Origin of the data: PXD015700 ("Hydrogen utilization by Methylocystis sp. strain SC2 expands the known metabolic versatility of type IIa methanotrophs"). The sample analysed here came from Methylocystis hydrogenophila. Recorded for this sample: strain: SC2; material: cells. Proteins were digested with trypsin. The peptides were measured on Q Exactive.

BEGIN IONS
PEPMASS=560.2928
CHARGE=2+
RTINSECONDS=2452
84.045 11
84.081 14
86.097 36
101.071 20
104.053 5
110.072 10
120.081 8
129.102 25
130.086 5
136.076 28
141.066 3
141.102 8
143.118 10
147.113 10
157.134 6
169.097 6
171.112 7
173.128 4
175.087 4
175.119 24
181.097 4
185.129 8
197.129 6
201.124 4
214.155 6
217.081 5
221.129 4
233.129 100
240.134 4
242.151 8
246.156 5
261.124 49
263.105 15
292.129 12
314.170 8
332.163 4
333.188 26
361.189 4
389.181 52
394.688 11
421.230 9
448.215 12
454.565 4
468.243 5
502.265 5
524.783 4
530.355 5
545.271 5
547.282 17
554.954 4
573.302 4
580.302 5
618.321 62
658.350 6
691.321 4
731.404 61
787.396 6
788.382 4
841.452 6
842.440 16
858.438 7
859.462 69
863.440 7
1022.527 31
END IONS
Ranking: {"PYQIAVDSAR": 0.99}
Modified residues: none
Chemical formula: C49H78N14O16
Explained intensity: 76%
Ion assignments:
* 175.119 = y1
* 246.156 = y2
* 333.188 = y3
* 448.215 = y4
* 547.282 = y5
* 618.321 = y6
* 731.404 = y7
* 859.462 = y8
* 1022.527 = y9
* 261.124 = b2
* 389.181 = b3
* 502.265 = b4
* 573.302 = b5
* 787.396 = b7
* 841.452 = y8-H2O
* 842.440 = y8-NH3
* 421.230 = y8-H2O^2
* 233.129 = a2
* 361.189 = a3
* 143.118 = int. AV-CO
* 157.134 = int. IA-CO
* 171.112 = int. AV
* 185.129 = int. IA
* 214.155 = int. QI-CO
* 242.151 = int. QI
* 292.129 = int. YQ
* 84.045 = imm Q-NH3
* 86.097 = imm L/I
* 101.071 = imm Q
* 136.076 = imm Y